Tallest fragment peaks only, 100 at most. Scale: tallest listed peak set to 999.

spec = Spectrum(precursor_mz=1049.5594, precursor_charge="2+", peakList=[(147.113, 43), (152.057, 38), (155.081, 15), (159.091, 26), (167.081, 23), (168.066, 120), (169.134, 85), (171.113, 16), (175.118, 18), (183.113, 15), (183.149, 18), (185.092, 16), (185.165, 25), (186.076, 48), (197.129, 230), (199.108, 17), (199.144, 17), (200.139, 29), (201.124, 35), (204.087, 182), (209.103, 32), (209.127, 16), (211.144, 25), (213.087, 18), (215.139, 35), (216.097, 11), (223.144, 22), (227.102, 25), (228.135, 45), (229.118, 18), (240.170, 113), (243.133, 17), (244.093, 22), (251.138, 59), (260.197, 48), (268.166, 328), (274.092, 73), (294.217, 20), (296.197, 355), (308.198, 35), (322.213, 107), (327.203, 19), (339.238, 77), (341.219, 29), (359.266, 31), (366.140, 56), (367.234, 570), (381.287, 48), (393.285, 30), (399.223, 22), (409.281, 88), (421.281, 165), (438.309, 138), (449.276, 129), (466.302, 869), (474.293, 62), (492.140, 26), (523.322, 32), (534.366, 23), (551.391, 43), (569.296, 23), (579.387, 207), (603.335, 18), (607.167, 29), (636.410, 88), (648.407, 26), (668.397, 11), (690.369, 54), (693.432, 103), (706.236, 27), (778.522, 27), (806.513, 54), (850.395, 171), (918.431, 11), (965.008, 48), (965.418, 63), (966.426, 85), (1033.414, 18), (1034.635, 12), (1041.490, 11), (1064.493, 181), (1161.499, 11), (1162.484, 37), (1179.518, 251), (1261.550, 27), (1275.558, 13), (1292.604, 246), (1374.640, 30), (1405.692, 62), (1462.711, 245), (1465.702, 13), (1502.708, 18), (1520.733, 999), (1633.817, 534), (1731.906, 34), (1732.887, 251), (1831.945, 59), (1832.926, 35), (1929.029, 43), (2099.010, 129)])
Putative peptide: [Carbamidomethyl]-LPVVIGGLLDVDC[Carbamidomethyl]SEDVIK
Confidence in the match: 0.90
Precursor error: +0.7 ppm | Explained intensity: 56% | Order not fixed by the main ion series: none
Peak annotations: 466.302 -> b4+, 367.234 -> b3+, 296.197 -> internal PVV, 268.166 -> b2+, 1179.518 -> y10+, 1292.604 -> y11+, 1462.711 -> y13+, 197.129 -> internal PV, 579.387 -> b5+, 1064.493 -> y9+, 850.395 -> y7+, 438.309 -> a4+, 240.170 -> a2+, 693.432 -> b7+, 409.281 -> internal PVVI, 636.410 -> b6+, 169.134 -> internal PV-CO, 339.238 -> a3+, 965.418 -> y8+, 474.293 -> y4+, 1405.692 -> y12+, 690.369 -> y6+, 806.513 -> b8+, 260.197 -> y2+, 228.135 -> internal IGG, 147.113 -> y1+, 551.391 -> a5+, 1162.484 -> y10-NH3+, 201.124 -> internal LD-CO, 523.322 -> internal PVVIGG, 359.266 -> y3+, 341.219 -> internal IGGL, 778.522 -> a8+, 492.140 -> internal DC[Carbamidomethyl]SE, 399.223 -> internal GLLD, 327.203 -> internal VIGG, 229.118 -> internal LD, 1502.708 -> y14-NH3+, 603.335 -> y5+, 199.144 -> internal VV, 171.113 -> b1+, 1161.499 -> y10-H2O+

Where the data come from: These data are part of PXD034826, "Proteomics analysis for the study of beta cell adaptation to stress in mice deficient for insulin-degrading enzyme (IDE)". Origin (species): Mus musculus. Sample details: strain: NOD; material: pancreatic islets. enzyme=trypsin. Which instrument? timsTOF. Fragments with a clear isotope pattern were recalculated as singly charged ions.